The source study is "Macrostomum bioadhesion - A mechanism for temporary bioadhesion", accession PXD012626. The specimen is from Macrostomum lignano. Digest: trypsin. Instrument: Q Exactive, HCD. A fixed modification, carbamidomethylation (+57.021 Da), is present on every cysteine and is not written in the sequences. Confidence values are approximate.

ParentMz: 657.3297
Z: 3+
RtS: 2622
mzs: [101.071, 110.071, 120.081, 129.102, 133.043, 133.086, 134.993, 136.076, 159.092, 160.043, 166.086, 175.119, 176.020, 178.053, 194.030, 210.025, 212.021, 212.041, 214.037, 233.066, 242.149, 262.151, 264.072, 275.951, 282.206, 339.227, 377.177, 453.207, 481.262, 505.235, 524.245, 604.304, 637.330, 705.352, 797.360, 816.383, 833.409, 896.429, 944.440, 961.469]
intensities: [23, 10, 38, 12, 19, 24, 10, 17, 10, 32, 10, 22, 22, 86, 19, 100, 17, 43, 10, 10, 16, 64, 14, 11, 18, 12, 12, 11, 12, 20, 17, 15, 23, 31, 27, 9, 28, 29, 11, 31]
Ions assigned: 262.151 [y2]; 705.352 [y6]; 961.469 [y8]; 896.429 [b8]; 833.409 [y7]; 797.360 [b7]; 101.071 [imm. Q]; 637.330 [b6]; 175.119 [y1]; 505.235 [y4]; 133.043 [imm. C(cam)]; 524.245 [b5]; 604.304 [y5]; 377.177 [y3]; 944.440 [y8-NH3]; 453.207 [b4]; 110.071 [imm. H]; 816.383 [y7-NH3]
Putative peptide: SLHDALCVLQQTVQDSR, 0.99
Modifications: only the fixed ones | Formula: C81H136N26O29S | Calculated mass: 1968.9687 Da | Precursor error: -0.7 ppm | Explained intensity: 43% | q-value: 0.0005 | Neutral mass: 1968.967 Da